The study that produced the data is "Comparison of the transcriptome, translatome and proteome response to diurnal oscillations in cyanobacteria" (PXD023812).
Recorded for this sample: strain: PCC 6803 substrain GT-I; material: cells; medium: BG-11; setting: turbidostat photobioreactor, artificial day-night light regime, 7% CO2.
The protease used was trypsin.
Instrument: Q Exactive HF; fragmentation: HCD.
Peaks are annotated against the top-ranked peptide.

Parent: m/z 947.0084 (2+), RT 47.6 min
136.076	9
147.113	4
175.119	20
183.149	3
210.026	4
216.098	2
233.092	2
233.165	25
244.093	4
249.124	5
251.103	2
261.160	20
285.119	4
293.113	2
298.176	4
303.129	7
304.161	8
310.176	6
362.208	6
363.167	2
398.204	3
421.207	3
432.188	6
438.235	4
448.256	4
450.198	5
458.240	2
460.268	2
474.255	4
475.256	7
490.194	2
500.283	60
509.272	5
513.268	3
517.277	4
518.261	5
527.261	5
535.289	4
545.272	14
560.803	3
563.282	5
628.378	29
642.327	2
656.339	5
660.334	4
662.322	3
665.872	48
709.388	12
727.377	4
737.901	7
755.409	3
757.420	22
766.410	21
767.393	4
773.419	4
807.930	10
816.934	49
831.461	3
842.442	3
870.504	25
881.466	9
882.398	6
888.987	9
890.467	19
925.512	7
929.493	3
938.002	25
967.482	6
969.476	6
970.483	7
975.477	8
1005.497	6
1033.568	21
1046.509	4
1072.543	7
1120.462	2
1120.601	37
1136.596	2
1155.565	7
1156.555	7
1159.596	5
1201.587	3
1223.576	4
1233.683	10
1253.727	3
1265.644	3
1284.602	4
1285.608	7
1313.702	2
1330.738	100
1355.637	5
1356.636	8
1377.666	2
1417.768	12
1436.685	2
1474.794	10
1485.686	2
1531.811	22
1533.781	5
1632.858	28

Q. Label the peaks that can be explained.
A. 175.119 -> y1, 304.161 -> y2, 500.283 -> y4, 628.378 -> y5, 757.420 -> y6, 870.504 -> y7, 1033.568 -> y8, 1120.601 -> y9, 560.803 -> y9^2, 1233.683 -> y10, 1330.738 -> y11, 665.872 -> y11^2, 1417.768 -> y12, 709.388 -> y12^2, 1474.794 -> y13, 737.901 -> y13^2, 1531.811 -> y14, 766.410 -> y14^2, 1632.858 -> y15, 816.934 -> y15^2, 890.467 -> y16^2, 261.160 -> b2, 362.208 -> b3, 563.282 -> b6, 660.334 -> b7, 773.419 -> b8, 1136.596 -> b11, 1265.644 -> b12, 1313.702 -> y11-17, 807.930 -> y15-18^2, 881.466 -> y16-18^2, 458.240 -> b5-18, 545.272 -> b6-18, 642.327 -> b7-18, 755.409 -> b8-18, 842.442 -> b9-18, 1005.497 -> b10-18, 233.165 -> a2, 535.289 -> a6, 938.002 -> prec-18^2, 216.098 -> int(TGG), 233.092 -> int(SY-18), 249.124 -> int(FT), 251.103 -> int(SY), 298.176 -> int(SPL), 303.129 -> int(TGGS), 363.167 -> int(FTGG), 136.076 -> imm(Y)

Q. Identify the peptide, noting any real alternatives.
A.
1) IFTGGSPLSYLEKPVER [99%]

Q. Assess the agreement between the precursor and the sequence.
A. With a calculated m/z of 947.0095, the error comes to -1.1 ppm.